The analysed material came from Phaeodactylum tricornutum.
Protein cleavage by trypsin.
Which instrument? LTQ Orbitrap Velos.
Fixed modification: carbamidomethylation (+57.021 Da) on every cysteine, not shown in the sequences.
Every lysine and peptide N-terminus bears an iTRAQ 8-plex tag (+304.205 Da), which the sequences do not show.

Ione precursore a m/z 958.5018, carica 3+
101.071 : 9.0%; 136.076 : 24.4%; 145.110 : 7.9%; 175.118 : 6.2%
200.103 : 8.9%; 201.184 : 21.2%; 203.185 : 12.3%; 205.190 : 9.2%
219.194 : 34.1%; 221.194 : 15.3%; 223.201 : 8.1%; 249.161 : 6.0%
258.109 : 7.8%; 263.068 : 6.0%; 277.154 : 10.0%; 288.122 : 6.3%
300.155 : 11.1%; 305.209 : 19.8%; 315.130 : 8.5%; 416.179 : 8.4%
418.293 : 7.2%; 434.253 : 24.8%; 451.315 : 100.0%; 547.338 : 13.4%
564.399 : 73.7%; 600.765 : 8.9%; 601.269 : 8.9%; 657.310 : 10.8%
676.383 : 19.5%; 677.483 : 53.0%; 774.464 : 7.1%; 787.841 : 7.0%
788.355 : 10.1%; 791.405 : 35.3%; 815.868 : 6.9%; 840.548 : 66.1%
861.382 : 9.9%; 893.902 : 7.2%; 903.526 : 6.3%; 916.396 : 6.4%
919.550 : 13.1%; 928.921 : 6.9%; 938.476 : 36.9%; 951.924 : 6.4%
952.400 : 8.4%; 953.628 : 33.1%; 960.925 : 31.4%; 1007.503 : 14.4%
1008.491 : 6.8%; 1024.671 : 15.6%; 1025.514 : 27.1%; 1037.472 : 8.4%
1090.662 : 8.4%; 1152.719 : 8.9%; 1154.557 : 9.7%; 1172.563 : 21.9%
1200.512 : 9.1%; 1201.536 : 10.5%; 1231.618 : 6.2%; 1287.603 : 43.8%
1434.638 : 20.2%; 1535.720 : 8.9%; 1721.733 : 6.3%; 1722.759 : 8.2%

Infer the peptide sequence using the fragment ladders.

For precursor m/z 958.5018 and charge 3+: neutral mass 2872.484 Da.

Starting from water plus a proton (19.018), the y series reads from the C-terminus:
y1 451.315: +432.297 = K(+304.21)
y2 564.399: +113.084 = L/I
y3 677.483: +113.084 = L/I
y4 840.548: +163.065 = Y
y5 953.628: +113.080 = L/I
y6 1024.671: +71.043 = A
y7 1152.719: +128.048 = Q
Intact peptide (MH+) less the final y ion: 1720.77 = an unresolved gap

b ions in order from the N-terminus, measured from a proton (1.007):
b1 434.253: +433.246 = E with the terminal +304.21
b2 547.338: +113.085 = L/I
b3 676.383: +129.045 = E
b4 791.405: +115.022 = D
b5 938.476: +147.071 = F
b6 1025.514: +87.038 = S
b7 1172.563: +147.049 = F
b8 1287.603: +115.040 = D
b9 1434.638: +147.035 = M(+15.99)
b 1721.733: +287.095 = an unresolved gap

Result: ELEDFSFDM[Oxidation]<287.095>QALYLLK, incomplete where a mass is shown. I and L are not distinguished.

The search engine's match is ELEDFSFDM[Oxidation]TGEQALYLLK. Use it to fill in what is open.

The gap of 287.095 is TGE, calculated 287.112.
Whole peptide: calculated 2872.467 Da, measured 2872.484.

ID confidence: 99%
Annotation: 101.071 (immonium Q); 136.076 (immonium Y); 200.103 (int QA); 249.161 (int LY-CO); 258.109 (int EQ); 263.068 (int DM[Oxidation]); 277.154 (int LY); 305.209 (intact tag); 315.130 (int GEQ); 416.179 (int TGEQ); 434.253 (b1); 451.315 (y1); 547.338 (b2); 564.399 (y2); 676.383 (b3); 677.483 (y3); 791.405 (b4); 840.548 (y4); 938.476 (b5); 953.628 (y5); 1007.503 (b6-H2O); 1024.671 (y6); 1025.514 (b6); 1152.719 (y7); 1154.557 (b7-H2O); 1172.563 (b7); 1287.603 (b8); 1434.638 (b9); 1721.733 (b12)